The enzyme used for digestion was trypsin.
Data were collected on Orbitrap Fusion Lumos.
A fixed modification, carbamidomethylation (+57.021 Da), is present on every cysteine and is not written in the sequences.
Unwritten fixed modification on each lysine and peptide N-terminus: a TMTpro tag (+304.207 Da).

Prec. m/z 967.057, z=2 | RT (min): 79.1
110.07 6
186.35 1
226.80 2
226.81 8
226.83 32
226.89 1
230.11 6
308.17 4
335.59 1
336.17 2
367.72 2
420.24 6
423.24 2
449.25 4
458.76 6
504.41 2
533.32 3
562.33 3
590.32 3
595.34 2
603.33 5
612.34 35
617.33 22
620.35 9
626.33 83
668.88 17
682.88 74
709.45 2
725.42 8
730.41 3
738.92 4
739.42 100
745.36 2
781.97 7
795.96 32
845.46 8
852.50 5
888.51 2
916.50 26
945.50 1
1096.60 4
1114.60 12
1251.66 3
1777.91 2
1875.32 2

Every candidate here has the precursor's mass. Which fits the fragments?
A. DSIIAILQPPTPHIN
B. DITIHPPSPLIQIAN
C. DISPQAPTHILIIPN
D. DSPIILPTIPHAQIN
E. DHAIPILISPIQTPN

Which one? C, DISPQAPTHILIIPN. Matches (b and y ions) = 2 for A, 2 for B, 13 for C, 1 for D and 3 for E.

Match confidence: 99%
Annotation:
ion	m/z
b11^2	739.42
b9^2	626.33
b10^2	682.88
b12^2	795.96
b6	916.50
b9-18^2	617.33
b8	1114.60
b3	620.35
b5	845.46
b1	420.24
y2	230.11
imm H	110.07
b13^2	852.50
internal-PTHI	449.25
b8-18	1096.60
b11-18^2	730.41
internal-PTHIL	562.33
b9	1251.66
b2	533.32
internal-PTH	336.17
a6	888.51